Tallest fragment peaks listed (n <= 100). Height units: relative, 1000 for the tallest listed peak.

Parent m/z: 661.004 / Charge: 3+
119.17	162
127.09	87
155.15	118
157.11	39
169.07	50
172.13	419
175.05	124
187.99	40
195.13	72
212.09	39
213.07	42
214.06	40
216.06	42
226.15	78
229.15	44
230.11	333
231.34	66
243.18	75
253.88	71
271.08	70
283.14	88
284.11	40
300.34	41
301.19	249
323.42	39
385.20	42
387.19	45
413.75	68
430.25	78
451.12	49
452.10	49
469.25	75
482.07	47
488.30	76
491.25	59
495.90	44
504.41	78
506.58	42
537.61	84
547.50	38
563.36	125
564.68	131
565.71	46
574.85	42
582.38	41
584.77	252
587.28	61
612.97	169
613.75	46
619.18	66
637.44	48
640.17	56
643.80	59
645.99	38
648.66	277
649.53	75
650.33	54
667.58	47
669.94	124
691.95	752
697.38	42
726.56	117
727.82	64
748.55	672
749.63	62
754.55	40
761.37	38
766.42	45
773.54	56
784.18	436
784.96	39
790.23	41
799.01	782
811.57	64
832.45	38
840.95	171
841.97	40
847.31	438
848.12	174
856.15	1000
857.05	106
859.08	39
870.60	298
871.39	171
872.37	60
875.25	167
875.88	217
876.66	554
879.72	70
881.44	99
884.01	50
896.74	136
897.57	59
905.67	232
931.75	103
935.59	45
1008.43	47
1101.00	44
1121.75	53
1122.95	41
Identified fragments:
175.05 y1 +R
491.25 y3 +C(+57.02)R
563.36 y9(2+)
612.97 y10(2+) +V
648.66 y11(2+) +A
691.95 y12(2+) +S
748.55 y13(2+) +L
799.01 y14(2+) +T
856.15 y15(2+) +N
905.67 y16(2+) +V
172.13 b2 +GN
271.08 b3 +V
155.15 b2-17
243.18 a3
Call: GNVNTLSAVATLAYDC(+57.02)RR
Probability: 99%
Other candidates: none close
Formula: C82H137N27O28S; Share of listed intensity explained: 38%; Backbone bonds with an ion: 10 of 17; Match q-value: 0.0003; Measured neutral mass: 1979.990 Da; Order taken from the database: G1-N2, A10-D15, C16-R17

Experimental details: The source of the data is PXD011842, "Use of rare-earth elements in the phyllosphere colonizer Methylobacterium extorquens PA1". Organism of origin: Methylorubrum extorquens PA1. Recorded for this sample: strain: PA1; material: bacterial cells. Peptides were generated by digestion with trypsin. Recorded with HCD fragmentation (instrument: Orbitrap Fusion). The fragment scans are low resolution (about ±0.5 m/z).